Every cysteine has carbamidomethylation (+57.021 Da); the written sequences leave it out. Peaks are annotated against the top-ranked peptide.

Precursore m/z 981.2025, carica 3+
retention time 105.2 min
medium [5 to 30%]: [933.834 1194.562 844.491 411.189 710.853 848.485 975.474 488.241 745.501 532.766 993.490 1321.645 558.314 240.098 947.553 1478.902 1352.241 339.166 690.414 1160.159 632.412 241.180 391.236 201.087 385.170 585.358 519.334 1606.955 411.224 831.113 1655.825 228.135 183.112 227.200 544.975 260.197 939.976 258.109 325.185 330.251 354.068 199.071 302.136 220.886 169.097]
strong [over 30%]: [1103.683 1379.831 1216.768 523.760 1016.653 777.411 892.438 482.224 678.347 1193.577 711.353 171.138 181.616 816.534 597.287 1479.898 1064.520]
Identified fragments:
mz,ion
260.197,y2
391.236,y3
519.334,y4
632.412,y5
745.501,y6
816.534,y7
1016.653,y9
1103.683,y10
1216.768,y11
1379.831,y12
690.414,y12^2
1478.902,y13
1606.955,y14
302.136,int TAE
385.170,int PTDA
411.189,int PPTD
411.224,int PVVD
482.224,int PPTDA
1479.898,y13+i
Matches:
* AAPPTDAPVVDTAEQVYISSLALLKMLK (0.90)
Cleavages seen: 12 of 27

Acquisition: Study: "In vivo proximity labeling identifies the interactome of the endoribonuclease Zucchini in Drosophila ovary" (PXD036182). Species of origin: Drosophila melanogaster. Sample details: material: ovary; genotype: transgenic Zucchini-TurboID; treatment: bait: Zucchini-TurboID; extract: streptavidin-enriched biotinylated peptides. Protein digestion was performed with trypsin. Which instrument and fragmentation? Orbitrap Eclipse and HCD.